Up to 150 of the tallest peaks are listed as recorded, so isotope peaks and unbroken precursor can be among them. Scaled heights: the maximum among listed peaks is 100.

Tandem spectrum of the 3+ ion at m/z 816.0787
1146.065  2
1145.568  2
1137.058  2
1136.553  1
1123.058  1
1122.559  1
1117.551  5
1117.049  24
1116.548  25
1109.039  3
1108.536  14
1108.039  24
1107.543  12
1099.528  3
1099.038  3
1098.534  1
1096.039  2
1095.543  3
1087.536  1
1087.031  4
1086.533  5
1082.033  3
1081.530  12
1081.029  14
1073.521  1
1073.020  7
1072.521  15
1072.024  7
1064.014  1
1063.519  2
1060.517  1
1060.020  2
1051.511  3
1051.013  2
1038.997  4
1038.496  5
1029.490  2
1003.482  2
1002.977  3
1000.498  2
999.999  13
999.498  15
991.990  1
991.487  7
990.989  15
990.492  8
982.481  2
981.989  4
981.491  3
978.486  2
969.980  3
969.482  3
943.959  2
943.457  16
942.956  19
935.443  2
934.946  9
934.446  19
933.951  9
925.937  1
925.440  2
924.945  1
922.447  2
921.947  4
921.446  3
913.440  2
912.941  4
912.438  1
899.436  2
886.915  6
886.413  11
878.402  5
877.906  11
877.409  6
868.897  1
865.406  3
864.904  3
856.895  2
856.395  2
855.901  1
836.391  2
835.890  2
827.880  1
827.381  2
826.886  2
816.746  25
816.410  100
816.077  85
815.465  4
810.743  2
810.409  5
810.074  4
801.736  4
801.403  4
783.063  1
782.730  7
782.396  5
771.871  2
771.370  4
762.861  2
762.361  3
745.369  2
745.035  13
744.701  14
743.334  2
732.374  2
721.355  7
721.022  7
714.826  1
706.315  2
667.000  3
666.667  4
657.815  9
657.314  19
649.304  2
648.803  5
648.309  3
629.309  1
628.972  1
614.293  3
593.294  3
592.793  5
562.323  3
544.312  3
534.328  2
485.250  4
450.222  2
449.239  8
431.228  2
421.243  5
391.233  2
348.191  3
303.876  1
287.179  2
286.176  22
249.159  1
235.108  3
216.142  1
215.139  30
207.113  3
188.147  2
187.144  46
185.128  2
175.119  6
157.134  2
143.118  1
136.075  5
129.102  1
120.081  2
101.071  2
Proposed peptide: TLAYIITELDEREREEFYR
ID confidence: confident
Runners-up: none close
Modifications: none
Precursor error: -1.4 ppm
Matched intensity: 87%
Cleavages seen: 16 of 18
Protein: V-type proton ATPase subunit D (ATP6V1D, Q9Y5K8)
Position in protein: 183-201
Measured neutral mass: 2445.214 Da
Assigned peaks: 175.119 [y1], 485.250 [y3], 614.293 [y4], 743.334 [y5], 899.436 [y6], 450.222 [y6^2], 592.793 [y8^2], 657.314 [y9^2], 714.826 [y10^2], 771.370 [y11^2], 835.890 [y12^2], 886.413 [y13^2], 942.956 [y14^2], 999.498 [y15^2], 1081.029 [y16^2], 721.022 [y16^3], 1116.548 [y17^2], 744.701 [y17^3], 782.396 [y18^3], 215.139 [b2], 286.176 [b3], 449.239 [b4], 562.323 [b5], 981.491 [b16^2], 1136.553 [b18^2], 648.309 [y9-18^2], 648.803 [y9-17^2], 706.315 [y10-17^2], 762.361 [y11-18^2], 826.886 [y12-18^2], 877.409 [y13-18^2], 877.906 [y13-17^2], 933.951 [y14-18^2], 934.446 [y14-17^2], 990.492 [y15-18^2], 990.989 [y15-17^2], 1072.024 [y16-18^2], 1072.521 [y16-17^2], 1107.543 [y17-18^2], 1108.039 [y17-17^2], 431.228 [b4-18], 544.312 [b5-18], 187.144 [a2], 421.243 [a4], 534.328 [a5], 810.074 [precursor-18^3], 816.077 [precursor^3], 157.134 [internal-LA-28], 185.128 [internal-LA], 207.113 [internal-AY-28], 235.108 [internal-AY], 348.191 [internal-LAY], 120.081 [imm. F], 136.075 [imm. Y], 188.147 [a2 13C], 216.142 [b2 13C], 287.179 [b3 13C], 593.294 [y8^2 13C], 649.304 [y9-17^2 13C], 657.815 [y9^2 13C], 721.355 [y16^3 13C], 745.035 [y17^3 13C], 745.369 [y17^3 13C2], 762.861 [y11-18^2 13C], 771.871 [y11^2 13C], 782.730 [y18^3 13C], 783.063 [y18^3 13C2], 810.409 [precursor-18^3 13C], 810.743 [precursor-18^3 13C2], 816.410 [precursor^3 13C], 816.746 [precursor^3 13C2], 827.381 [y12-18^2 13C], 827.880 [y12-18^2 13C2], 836.391 [y12^2 13C], 878.402 [y13-17^2 13C], 886.915 [y13^2 13C], 934.946 [y14-17^2 13C], 935.443 [y14-17^2 13C2], 943.457 [y14^2 13C], 943.959 [y14^2 13C2], 981.989 [b16^2 13C], 991.487 [y15-17^2 13C], 991.990 [y15-17^2 13C2], 999.999 [y15^2 13C], 1000.498 [y15^2 13C2], 1073.020 [y16-17^2 13C], 1073.521 [y16-17^2 13C2], 1081.530 [y16^2 13C], 1082.033 [y16^2 13C2], 1108.536 [y17-17^2 13C], 1109.039 [y17-17^2 13C2], 1117.049 [y17^2 13C], 1117.551 [y17^2 13C2], 1137.058 [b18^2 13C]

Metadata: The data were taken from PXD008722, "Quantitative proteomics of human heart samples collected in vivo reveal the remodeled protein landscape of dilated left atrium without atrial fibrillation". Origin (species): Homo sapiens. Conditions of this sample: material: right atrium biopsy; clinical group: mitral valve regurgitation; fraction: 1. Protease used: trypsin. Spectra were acquired by HCD fragmentation; the instrument was Q Exactive.